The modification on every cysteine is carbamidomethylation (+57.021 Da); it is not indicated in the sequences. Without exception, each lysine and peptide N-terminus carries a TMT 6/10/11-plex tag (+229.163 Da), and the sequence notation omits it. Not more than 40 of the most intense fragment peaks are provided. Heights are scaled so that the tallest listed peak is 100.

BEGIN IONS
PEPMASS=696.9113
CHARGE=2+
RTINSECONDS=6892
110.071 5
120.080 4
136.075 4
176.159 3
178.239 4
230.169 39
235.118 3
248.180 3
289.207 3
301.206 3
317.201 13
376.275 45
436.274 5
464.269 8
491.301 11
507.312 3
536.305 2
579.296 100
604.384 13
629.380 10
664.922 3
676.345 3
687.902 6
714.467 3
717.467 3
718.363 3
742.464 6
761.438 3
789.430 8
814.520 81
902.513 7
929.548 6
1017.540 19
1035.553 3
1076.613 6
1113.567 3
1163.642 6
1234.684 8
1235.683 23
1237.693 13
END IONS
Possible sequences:
1. SFDPILDK	0.99
Modifications: only the fixed ones | Chemical formula: C59[13C]8H107N11[15N]2O18 | Intensity explained: 78% | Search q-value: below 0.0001 | Taxon: Felis catus | Neutral mass: 1391.808 Da | Stretches of unproven order: none
Explained peaks: y1 = 376.275; y2 = 491.301; y3 = 604.384; y4 = 717.467; y5 = 814.520; y6 = 929.548; y7 = 1076.613; b1 = 317.201; b2 = 464.269; b3 = 579.296; b4 = 676.345; b5 = 789.430; b6 = 902.513; b7 = 1017.540; a1 = 289.207; a2 = 436.274; a5 = 761.438; parent-H2O 2+ = 687.902; imm(F) = 120.080; intact tag = 230.169

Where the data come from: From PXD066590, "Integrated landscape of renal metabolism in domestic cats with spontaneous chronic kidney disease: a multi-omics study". This one is from Felis catus. Sample details: material: kidney cortex. enzyme=trypsin. The mass spectrometer was Orbitrap Fusion Lumos.